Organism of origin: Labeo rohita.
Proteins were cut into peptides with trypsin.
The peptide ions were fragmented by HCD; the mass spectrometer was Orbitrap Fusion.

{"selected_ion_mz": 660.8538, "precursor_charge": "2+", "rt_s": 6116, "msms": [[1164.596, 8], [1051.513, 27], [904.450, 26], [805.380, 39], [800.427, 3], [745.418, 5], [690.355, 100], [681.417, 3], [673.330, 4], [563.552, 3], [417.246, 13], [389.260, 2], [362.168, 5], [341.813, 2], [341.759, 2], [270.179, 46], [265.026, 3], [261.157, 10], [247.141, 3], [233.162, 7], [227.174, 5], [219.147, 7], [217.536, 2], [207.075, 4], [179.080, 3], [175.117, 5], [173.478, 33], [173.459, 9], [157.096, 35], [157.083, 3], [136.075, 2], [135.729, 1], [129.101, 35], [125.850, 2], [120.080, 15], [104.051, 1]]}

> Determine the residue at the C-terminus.
Arginine [R].

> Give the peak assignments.
y1 = 175.117, y6 = 690.355, y7 = 805.380, y8 = 904.450, y9 = 1051.513, y10 = 1164.596, b1 = 157.096, b2 = 270.179, b3 = 417.246, y6-NH3 = 673.330, a1 = 129.101, internal FV-CO = 219.147, internal LF-CO = 233.162, internal FV = 247.141, internal LF = 261.157, internal FVD = 362.168, imm. M = 104.051, imm. F = 120.080

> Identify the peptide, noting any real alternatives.
[Carbamyl]-ILFVDPSMTVR - probable, 90%

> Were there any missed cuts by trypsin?
No missed cleavages.

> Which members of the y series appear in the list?
y1, y6, y7, y8, y9 and y10.

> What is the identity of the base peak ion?
m/z 690.355 = y6; the last 6 residues (PSMTVR), charge 1+.

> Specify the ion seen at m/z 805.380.
It is y7 at m/z 805.380: the last 7 residues (DPSMTVR), charge 1+.